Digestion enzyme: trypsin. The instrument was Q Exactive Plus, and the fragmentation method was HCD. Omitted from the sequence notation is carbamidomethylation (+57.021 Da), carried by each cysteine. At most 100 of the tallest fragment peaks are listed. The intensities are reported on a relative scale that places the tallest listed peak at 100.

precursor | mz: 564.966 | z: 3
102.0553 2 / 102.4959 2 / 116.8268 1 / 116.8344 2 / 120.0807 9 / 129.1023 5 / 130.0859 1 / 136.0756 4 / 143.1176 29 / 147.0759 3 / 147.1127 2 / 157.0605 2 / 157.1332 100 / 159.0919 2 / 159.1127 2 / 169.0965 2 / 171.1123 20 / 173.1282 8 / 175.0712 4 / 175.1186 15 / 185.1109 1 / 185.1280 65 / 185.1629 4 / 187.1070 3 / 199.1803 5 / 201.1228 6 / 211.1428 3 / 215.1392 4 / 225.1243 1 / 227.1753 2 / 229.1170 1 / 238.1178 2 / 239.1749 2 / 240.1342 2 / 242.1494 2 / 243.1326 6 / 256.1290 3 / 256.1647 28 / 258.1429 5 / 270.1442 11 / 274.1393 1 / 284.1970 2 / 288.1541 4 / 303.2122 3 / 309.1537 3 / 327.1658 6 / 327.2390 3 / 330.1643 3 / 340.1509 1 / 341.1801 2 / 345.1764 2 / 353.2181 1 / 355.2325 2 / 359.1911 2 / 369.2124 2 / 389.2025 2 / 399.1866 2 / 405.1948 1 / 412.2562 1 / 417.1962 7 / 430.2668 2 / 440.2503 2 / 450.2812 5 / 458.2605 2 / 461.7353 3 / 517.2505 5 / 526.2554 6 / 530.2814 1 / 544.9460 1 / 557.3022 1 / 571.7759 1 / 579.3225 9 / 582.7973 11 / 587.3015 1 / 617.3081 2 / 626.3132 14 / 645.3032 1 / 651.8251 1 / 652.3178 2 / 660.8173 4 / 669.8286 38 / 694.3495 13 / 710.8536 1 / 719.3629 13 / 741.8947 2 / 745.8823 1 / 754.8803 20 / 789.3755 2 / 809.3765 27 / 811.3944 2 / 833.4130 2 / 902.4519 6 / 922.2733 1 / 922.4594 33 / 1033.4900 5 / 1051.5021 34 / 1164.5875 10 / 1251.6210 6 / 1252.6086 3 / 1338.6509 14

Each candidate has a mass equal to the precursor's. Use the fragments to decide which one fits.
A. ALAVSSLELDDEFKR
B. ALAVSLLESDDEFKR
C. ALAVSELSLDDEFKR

The answer is A.

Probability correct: 99%
Annotated peaks: 157.13 (a2); 185.13 (b2); 669.83 (y11++); 1051.50 (y8); 922.46 (y7); 143.12 (internal-AV-CO); 256.16 (b3); 809.38 (y6); 754.88 (y13++); 171.11 (internal-AV); 175.12 (y1); 626.31 (y10++); 1338.65 (y11); 694.35 (y5); 719.36 (y12++); 270.14 (internal-SSL-H2O); 582.80 (y9++); 1164.59 (y9); 579.32 (y4); 120.08 (imm(F)); 173.13 (internal-SL-CO); 417.20 (internal-SSLE); 243.13 (internal-LE); 1251.62 (y10); 526.26 (y8++); 201.12 (internal-SL); 517.25 (y8-H2O++); 258.14 (internal-AVS); 450.28 (y3); 1033.49 (y8-H2O); 175.07 (internal-SS); 288.15 (internal-SSL); 215.14 (internal-LE-CO); 660.82 (y11-H2O++); 187.11 (internal-VS); 330.16 (internal-SLE); 303.21 (y2); 327.24 (a4); 461.74 (y7++); 256.13 (internal-VSS-H2O); 147.08 (internal-SS-CO); 617.31 (y10-H2O++); 102.06 (imm(E)); 284.20 (internal-LAV); 157.06 (internal-SS-H2O); 240.13 (internal-AVS-H2O); 355.23 (b4); 159.11 (internal-VS-CO); 345.18 (internal-AVSS); 169.10 (internal-VS-H2O); 229.12 (internal-LD); 225.12 (internal-LE-H2O); 274.14 (internal-VSS); 745.88 (y13-H2O++); 405.19 (y6++); 710.85 (y12-NH3++)